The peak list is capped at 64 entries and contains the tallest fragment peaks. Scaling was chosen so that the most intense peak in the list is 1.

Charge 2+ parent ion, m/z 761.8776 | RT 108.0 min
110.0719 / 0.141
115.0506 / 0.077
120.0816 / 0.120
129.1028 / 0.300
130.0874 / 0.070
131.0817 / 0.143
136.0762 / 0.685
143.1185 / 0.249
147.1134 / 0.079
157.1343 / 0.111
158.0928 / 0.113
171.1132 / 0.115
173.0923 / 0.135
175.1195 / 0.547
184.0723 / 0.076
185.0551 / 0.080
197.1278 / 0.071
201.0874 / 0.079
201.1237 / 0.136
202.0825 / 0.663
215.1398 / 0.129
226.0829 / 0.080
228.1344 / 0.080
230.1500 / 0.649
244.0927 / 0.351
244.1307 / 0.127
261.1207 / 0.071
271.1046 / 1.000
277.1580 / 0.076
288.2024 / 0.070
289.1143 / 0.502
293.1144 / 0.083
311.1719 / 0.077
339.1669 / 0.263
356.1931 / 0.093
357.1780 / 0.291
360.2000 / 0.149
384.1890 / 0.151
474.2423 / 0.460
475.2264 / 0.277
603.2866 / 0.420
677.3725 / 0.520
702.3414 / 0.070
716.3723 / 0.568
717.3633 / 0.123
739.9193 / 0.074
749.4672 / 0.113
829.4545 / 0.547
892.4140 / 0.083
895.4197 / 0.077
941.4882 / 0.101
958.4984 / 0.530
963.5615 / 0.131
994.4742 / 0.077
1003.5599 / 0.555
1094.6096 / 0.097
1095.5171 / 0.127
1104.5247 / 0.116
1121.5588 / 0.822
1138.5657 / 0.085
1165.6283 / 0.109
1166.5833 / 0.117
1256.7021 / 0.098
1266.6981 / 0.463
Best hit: SNSIYELLENGQR [near certain, 99%]
Theoretical neutral mass: 1521.7423 Da
Precursor mass error: -1.1 ppm
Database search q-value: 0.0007
Protein: Stimulator of interferon genes protein (STING1, Q86WV6)
Position in protein: 241-253
Neutral mass: 1521.741 Da
Order not fixed by the main ion series: S1-N2, G11-Q12
Interpreted peaks: [(136.0762, "Imm-Y"), (158.0928, "y1-NH3"), (175.1195, "y1"), (184.0723, "b2-H2O"), (185.0551, "b2-NH3"), (201.1237, "SI internal"), (202.0825, "b2"), (226.0829, "EN-H2O internal"), (244.0927, "EN internal"), (261.1207, "a3"), (271.1046, "b3-H2O"), (277.1580, "IY internal"), (289.1143, "b3"), (293.1144, "YE internal"), (339.1669, "LEN-H2O internal"), (357.1780, "LEN internal"), (360.2000, "y3"), (384.1890, "b4-H2O"), (474.2423, "y4"), (603.2866, "y5"), (716.3723, "y6"), (829.4545, "y7"), (958.4984, "y8"), (1104.5247, "y9-NH3"), (1121.5588, "y9")]

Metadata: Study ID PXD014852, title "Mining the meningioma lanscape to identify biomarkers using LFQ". Taxonomy: Homo sapiens. The enzyme used for digestion was trypsin. Instrument and fragmentation method: Q Exactive, HCD.